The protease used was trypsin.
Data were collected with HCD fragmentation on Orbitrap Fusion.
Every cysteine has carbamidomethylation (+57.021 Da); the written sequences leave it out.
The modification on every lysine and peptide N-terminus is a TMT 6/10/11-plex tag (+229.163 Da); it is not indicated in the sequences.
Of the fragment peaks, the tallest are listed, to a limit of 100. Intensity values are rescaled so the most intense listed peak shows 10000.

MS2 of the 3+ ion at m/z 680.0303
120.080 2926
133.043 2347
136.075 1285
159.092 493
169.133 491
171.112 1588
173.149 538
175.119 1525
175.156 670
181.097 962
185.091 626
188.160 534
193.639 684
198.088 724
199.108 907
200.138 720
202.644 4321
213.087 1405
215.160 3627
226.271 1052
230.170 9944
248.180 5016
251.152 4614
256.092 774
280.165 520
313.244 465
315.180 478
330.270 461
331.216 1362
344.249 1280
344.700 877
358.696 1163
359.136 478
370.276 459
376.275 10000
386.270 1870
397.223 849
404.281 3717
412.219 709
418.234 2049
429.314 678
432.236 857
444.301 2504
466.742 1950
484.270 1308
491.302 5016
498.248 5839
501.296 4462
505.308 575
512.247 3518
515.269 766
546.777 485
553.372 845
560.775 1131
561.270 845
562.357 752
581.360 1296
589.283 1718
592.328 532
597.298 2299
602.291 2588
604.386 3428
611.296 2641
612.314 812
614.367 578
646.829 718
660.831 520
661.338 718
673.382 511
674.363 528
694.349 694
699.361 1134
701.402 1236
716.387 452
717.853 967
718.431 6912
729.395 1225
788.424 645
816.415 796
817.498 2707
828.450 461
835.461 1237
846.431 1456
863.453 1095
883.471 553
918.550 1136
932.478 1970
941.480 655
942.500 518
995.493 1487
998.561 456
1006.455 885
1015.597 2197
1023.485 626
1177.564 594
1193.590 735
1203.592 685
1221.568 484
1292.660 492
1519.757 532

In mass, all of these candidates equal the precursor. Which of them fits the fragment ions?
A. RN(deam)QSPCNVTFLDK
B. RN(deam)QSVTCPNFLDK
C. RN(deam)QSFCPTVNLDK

Choice C, RN(deam)QSFCPTVNLDK. Matched b and y ions by option: 11 for A, 12 for B and 22 for C.

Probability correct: 0.99
Fragment assignments: y1 = 376.275 | y2 = 491.302 | y3 = 604.386 | y4 = 718.431 | y5 = 817.498 | y6 = 918.550 | y7 = 1015.597 | b1 = 386.270 | b1(2+) = 193.639 | b2 = 501.296 | b2(2+) = 251.152 | b3(2+) = 315.180 | b4 = 716.387 | b4(2+) = 358.696 | b5 = 863.453 | b5(2+) = 432.236 | b6 = 1023.485 | b6(2+) = 512.247 | b7(2+) = 560.775 | b8(2+) = 611.296 | b9(2+) = 660.831 | b10(2+) = 717.853 | y4-NH3 = 701.402 | y7-NH3 = 998.561 | b2-NH3 = 484.270 | b4-NH3 = 699.361 | b5-NH3 = 846.431 | b6-NH3 = 1006.455 | b8-H2O(2+) = 602.291 | a5 = 835.461 | a6 = 995.493 | internal PT-CO = 171.112 | internal PT-H2O = 181.097 | internal PT = 199.108 | internal CPT = 359.136 | internal PTVN = 412.219 | imm. F = 120.080 | imm. C(cam) = 133.043 | cleaved tag = 230.170 | b9(2+) isotope = 661.338